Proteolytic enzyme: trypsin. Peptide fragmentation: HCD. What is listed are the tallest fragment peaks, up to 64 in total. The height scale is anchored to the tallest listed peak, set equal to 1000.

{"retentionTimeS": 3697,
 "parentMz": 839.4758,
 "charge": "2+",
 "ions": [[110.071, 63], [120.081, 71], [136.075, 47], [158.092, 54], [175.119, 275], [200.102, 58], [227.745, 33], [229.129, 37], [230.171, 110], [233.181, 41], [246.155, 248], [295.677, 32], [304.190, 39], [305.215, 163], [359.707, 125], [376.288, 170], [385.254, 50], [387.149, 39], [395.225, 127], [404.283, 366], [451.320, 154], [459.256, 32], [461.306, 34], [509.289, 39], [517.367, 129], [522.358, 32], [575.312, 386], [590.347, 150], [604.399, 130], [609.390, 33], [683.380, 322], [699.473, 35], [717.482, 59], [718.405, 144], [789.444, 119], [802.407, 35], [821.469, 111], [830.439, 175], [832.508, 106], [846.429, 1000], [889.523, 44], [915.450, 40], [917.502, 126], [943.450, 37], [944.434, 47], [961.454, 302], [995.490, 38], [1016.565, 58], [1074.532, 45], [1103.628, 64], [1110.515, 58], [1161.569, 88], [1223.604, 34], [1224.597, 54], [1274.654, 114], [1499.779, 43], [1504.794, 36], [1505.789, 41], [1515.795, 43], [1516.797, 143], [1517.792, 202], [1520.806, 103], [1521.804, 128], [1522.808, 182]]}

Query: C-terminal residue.
That is arginine (R).

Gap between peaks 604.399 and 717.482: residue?
A gap of 113.083 fits leucine or isoleucine (L/I), residue mass 113.084.

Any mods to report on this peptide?
Yes. On the peptide: a TMTpro tag on the N-terminus and deamidation on N5.

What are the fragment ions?
175.12 y1; 246.16 y2; 575.31 y5; 846.43 y8; 961.45 y9; 1074.53 y10; 1161.57 y11; 1274.65 y12; 404.28 b1; 517.37 b2; 604.40 b3; 717.48 b4; 832.51 b5; 889.52 b6; 1103.63 b8; 158.09 y1-NH3; 229.13 y2-NH3; 943.45 y9-H2O; 944.43 y9-NH3; 699.47 b4-H2O; 376.29 a1; 387.15 internal N[Deamidated]GVD; 305.22 intact tag

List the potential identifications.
{"[TMTpro]-VLSIN[Deamidated]GVDVTEAR": 0.90}

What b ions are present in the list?
b1, b2, b3, b4, b5, b6 and b8.